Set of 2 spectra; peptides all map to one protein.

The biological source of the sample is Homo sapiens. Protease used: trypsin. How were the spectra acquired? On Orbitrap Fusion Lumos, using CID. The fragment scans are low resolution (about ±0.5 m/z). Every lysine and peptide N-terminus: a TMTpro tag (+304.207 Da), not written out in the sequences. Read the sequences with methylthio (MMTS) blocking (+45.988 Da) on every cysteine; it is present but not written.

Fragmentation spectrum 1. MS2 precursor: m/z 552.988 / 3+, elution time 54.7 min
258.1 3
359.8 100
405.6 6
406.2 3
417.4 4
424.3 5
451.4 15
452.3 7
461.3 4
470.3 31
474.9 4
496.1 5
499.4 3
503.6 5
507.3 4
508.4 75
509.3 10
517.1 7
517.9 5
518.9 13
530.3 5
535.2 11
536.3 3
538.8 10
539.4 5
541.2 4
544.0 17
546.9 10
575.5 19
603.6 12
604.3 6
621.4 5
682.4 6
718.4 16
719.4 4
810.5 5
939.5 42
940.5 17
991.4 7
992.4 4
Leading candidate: TFEQEPLGK
Match probability: 0.99
Lower-ranked matches: none found
Peaks accounted for: 359.8 (y4^2); 406.2 (b1); 424.3 (y5^2); 451.4 (y1); 461.3 (b5-H2O^2); 470.3 (b5^2); 508.4 (y2); 509.3 (y2 M+1); 518.9 (b6^2); 544.0 (y7-H2O^2); 546.9 (parent-H2O^3); 575.5 (b7^2); 621.4 (y3); 682.4 (b3); 718.4 (y4); 719.4 (y4 M+1); 810.5 (b4); 939.5 (b5); 940.5 (b5 M+1)

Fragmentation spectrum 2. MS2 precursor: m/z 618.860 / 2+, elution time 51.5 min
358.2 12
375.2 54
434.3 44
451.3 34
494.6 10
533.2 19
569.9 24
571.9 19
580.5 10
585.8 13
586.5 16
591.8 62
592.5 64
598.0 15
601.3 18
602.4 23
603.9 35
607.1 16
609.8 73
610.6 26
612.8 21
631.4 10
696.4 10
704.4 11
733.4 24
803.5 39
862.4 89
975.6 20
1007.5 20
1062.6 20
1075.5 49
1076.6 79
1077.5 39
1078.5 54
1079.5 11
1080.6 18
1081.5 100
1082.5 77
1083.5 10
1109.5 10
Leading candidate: EVSIEISR
Match probability: 0.99
Lower-ranked matches: none found
Peaks accounted for: 358.2 (y3-NH3); 375.2 (y3); 434.3 (b1); 533.2 (b2); 592.5 (a3); 602.4 (b3-H2O); 609.8 (parent-H2O^2); 704.4 (y6); 733.4 (b4); 803.5 (y7); 862.4 (b5); 975.6 (b6); 1062.6 (b7)

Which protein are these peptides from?
Netrin receptor UNC5C (UNC5C, O95185).

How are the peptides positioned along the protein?
EVSIEISR (121-128), TFEQEPLGK (168-176).

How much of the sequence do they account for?
17 of 931 residues covered (2%).